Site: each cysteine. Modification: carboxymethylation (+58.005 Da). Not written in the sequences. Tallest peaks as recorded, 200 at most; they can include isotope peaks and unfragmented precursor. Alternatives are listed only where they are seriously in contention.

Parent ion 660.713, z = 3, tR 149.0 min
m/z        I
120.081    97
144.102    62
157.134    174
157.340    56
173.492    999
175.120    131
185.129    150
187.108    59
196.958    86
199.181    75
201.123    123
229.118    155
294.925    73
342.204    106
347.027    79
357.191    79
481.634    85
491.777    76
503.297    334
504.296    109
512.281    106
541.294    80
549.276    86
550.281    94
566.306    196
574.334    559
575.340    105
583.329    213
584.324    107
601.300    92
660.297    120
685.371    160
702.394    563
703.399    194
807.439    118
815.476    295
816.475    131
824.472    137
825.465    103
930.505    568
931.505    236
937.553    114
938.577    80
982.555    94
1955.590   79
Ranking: {"ALANNVLQLLDIQASQLR": "very strong, 99%"}
Modified residues: none
Elemental formula: C86H150N26O27
Cleavages seen: 10 of 17
Protein: Abl interactor 1 (ABI1, Q8IZP0)
Residues: 67-84
Taxon: Homo sapiens
Precursor neutral mass: 1979.117 Da
Specificity: one end was not made by the enzyme
Residues the ladder does not order: A1-L2, A3-V6, L7-Q8, S15-L17
Interpreted peaks:
157.134	a2
175.120	y1
185.129	b2
201.123	int(LD-CO)
229.118	int(LD)
342.204	int(LLD)
503.297	y4
504.296	y4 isotope
574.334	y5
575.340	y5 isotope
583.329	b6
685.371	y6-NH3
702.394	y6
703.399	y6 isotope
807.439	b8-NH3
815.476	y7
816.475	y7 isotope
824.472	b8
930.505	y8
931.505	y8 isotope
937.553	b9

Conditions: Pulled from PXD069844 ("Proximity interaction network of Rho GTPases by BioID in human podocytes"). Source organism: Homo sapiens. Sample details: material: immortalized podocytes, streptavidin pulldown; treatment: BioID bait Rac1; genotype: nucleotide-free mutant. Proteins were proteolysed with trypsin. Instrument = Orbitrap Fusion.